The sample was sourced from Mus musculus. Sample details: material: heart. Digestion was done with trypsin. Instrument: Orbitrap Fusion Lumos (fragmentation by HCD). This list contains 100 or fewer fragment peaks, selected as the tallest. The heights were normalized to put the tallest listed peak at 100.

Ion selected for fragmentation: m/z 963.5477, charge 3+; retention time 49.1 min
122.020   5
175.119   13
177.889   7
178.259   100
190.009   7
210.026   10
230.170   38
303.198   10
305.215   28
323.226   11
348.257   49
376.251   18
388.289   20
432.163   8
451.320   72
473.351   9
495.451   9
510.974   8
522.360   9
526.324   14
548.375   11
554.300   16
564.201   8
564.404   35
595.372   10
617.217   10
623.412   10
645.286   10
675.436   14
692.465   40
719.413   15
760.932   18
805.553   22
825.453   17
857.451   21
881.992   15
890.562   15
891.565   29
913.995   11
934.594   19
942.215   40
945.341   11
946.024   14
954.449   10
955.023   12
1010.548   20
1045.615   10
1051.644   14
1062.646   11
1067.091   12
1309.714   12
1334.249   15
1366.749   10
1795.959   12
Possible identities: {"AQK[+304.2071]DEEK[+304.2071]M[+15.9949]EIQEIQLK[+304.2071]": "99%"}
Mods: a TMTpro tag on K3, a TMTpro tag on K7, oxidation on M8 and a TMTpro tag on K16
Chemical formula: C107[13C]21H217N25[15N]6O40S
Calculated monoisotopic mass: 2887.6146 Da
Error: +2.3 ppm
Bond coverage: 8 of 15
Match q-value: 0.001
Neutral mass: 2887.621 Da
Order not fixed by the main ion series: A1-K7, M8-E9
Fragment assignments:
451.32 → y1+
564.40 → y2+
692.47 → y3+
805.55 → y4+
934.59 → y5+
1062.65 → y6+
719.41 → b7++
857.45 → b9++
914.00 → b10++
675.44 → y3-NH3+
1045.62 → y6-NH3+
942.22 → prec-CH4SO+++
305.22 → cleaved tag